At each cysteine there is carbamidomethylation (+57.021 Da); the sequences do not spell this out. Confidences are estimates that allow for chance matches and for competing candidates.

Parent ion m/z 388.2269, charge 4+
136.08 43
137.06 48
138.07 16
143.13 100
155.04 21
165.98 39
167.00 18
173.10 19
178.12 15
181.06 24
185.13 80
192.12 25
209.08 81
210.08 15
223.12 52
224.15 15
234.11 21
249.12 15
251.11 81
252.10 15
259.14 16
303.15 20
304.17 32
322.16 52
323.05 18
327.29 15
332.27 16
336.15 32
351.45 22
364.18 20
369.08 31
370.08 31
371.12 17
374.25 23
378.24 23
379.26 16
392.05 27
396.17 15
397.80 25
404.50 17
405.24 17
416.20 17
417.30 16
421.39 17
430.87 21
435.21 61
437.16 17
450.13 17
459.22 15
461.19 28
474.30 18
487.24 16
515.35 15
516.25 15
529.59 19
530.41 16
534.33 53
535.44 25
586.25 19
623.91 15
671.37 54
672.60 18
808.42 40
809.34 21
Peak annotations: 143.13 -> a2; 185.13 -> y1; 435.21 -> y3; 671.37 -> y5; 534.33 -> y4; 322.16 -> y2; 808.42 -> y6; 336.15 -> y5²⁺; 304.17 -> y2-H2O; 535.44 -> y4 isotope; 809.34 -> y6 isotope; 586.25 -> y9²⁺; 474.30 -> b5-H2O
Putative IDs:
* GLAHLHIHHVIHR(+10)	0.99
Modifications: a heavy SILAC label on R13
Molecular formula: C64[13C]6H110N22[15N]4O14
Calculated mass: 1548.8778 Da
Error: +0.5 ppm
Source protein: Mitogen-activated protein kinase kinase kinase kinase 4 (MAP4K4, O95819)
Measured neutral mass: 1548.878 Da

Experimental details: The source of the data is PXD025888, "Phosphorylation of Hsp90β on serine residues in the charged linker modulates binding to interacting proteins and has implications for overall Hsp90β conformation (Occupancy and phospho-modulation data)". Sample source (organism): Homo sapiens. Analysis was carried out on Orbitrap Fusion. Fragment m/z values are accurate only to about 0.5.